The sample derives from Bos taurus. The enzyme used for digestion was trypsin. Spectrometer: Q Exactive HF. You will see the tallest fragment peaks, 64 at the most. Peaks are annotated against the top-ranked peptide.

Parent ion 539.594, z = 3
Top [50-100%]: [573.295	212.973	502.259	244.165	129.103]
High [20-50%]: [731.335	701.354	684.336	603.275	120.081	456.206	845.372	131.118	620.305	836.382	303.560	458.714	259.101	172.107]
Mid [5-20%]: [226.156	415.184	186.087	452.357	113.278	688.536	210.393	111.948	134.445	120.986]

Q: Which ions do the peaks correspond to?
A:
mz,ion
120.08,Imm-F
129.10,y1-H2O
186.09,internal NA
226.16,b2
244.17,y2
259.10,internal GSN
456.21,b4
458.71,b8²⁺
502.26,y5
573.30,y6
603.28,b5
684.34,y7-NH3
701.35,y7
731.34,b6
845.37,b7

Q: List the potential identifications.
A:
* KPDDFQNAQAGSNPK (almost certain, 99%)